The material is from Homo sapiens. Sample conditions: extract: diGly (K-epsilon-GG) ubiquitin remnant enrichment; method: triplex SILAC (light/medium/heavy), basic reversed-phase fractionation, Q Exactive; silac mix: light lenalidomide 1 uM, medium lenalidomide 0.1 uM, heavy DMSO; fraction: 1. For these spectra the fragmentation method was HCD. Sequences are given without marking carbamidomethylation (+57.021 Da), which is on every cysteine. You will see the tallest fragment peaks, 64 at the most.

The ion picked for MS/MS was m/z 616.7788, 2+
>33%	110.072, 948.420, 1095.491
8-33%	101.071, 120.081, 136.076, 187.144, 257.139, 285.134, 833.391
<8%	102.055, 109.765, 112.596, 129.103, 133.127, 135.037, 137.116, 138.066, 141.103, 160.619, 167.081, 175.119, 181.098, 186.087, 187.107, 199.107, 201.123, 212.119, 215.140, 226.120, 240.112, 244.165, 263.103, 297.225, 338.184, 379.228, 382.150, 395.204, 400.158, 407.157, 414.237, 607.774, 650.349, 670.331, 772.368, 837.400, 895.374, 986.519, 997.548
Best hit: HFDYQFGYR, 99%
Molecular formula: C59H73N15O15 | Calculated monoisotopic mass: 1231.5411 Da | Error: +1.6 ppm | Backbone bonds with an ion: 7 of 8 | Species: Homo sapiens | Precursor neutral mass: 1231.543 Da | Order taken from the database: Q5-F6
Assignments: imm. Q = 101.071, imm. H = 110.072, imm. F = 120.081, imm. Y = 136.076, y1 = 175.119, a2 = 257.139, internal FD = 263.103, b2 = 285.134, y2 = 338.184, b3-H2O = 382.150, y3 = 395.204, b3 = 400.158, internal DYQ = 407.157, parent-H2O++ = 607.774, y5 = 670.331, y6 = 833.391, b7 = 895.374, y7 = 948.420, y8 = 1095.491